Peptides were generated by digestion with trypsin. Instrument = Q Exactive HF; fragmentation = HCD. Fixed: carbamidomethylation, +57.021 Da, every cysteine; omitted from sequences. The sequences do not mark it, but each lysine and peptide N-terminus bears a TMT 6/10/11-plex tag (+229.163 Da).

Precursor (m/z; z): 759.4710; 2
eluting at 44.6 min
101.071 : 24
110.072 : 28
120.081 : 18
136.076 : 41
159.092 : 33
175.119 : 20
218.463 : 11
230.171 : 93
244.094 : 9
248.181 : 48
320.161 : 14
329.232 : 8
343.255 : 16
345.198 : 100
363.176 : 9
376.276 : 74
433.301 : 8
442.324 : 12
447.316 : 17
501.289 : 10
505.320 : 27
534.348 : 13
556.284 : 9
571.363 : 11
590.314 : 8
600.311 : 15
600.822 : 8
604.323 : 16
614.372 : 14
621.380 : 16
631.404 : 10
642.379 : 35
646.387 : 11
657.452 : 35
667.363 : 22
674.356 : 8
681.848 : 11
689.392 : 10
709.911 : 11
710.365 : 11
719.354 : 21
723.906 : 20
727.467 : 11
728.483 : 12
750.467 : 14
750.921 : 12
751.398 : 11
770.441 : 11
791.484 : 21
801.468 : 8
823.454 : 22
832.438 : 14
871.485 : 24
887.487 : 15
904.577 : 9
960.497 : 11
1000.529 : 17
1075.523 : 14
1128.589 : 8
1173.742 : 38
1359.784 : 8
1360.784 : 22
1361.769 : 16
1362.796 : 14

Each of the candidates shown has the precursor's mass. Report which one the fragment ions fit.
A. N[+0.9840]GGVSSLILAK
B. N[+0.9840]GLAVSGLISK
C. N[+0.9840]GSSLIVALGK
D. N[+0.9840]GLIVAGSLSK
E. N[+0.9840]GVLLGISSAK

Choice E (N[+0.9840]GVLLGISSAK).

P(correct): 99%
Assignments:
* 376.276 = y1
* 447.316 = y2
* 534.348 = y3
* 621.380 = y4
* 791.484 = y6
* 904.577 = y7
* 1173.742 = y10
* 345.198 = b1
* 501.289 = b3
* 614.372 = b4
* 727.467 = b5
* 750.467 = precursor-H2O++
* 230.171 = cleaved tag